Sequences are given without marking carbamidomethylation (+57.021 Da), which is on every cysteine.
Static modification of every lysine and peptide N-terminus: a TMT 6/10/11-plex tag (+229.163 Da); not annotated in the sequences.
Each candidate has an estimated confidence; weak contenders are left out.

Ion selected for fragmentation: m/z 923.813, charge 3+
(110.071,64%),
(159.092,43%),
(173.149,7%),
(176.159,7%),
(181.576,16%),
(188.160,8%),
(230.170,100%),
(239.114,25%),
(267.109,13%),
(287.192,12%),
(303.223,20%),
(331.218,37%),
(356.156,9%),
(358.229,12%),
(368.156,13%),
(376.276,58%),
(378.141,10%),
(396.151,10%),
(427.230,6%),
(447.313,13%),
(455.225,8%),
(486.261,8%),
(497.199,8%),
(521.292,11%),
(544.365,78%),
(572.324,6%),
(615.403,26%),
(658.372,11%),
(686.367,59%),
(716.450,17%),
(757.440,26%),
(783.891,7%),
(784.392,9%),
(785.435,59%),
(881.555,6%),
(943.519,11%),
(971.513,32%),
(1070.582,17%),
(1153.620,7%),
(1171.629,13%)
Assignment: TPSGNVWVTHEEMENLTAPAK (high)
Mods: only the fixed ones
Formula: C116[13C]8H195N29[15N]2O38S
Calculated mass: 2768.4209 Da
Bonds covered: 13 of 20
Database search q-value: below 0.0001
Protein: Liprin-alpha-2 (Ppfia2, Q8BSS9)
Taxon: Mus musculus
Observed mass: 2768.417 Da
Peak annotations: 230.17 tag ion | 544.37 y3 | 110.07 Imm-H | 686.37 b5 | 785.44 b6 | 376.28 y1 | 159.09 Imm-W | 331.22 b1 | 971.51 b7 | 757.44 a6 | 615.40 y4 | 239.11 internal TH | 303.22 a1 | 1070.58 b8 | 716.45 y5 | 267.11 internal HE | 1171.63 b9 | 447.31 y2 | 368.16 internal THE | 658.37 a5 | 943.52 a7 | 378.14 internal HEE-H2O | 396.15 internal HEE | 784.39 b12++ isotope | 356.16 internal PSGN | 455.23 internal PSGNV | 497.20 internal THEE | 1153.62 b9-H2O | 783.89 b12++ | 572.32 b4

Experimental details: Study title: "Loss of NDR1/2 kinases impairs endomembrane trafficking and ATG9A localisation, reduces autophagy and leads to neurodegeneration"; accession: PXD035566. Sample: Mus musculus. Experimental condition: strain: C57BL/6J background; material: hippocampus; time: postnatal day 20; extract: total proteome (phospho-enrichment flow-through), high-pH reversed-phase fraction; tmt mix: 5 control and 5 Ndr1/2 double knockout hippocampi; fraction: high-pH fraction 4. The proteins had been digested by trypsin. Instrument used: Orbitrap Eclipse. Fragmentation used: HCD.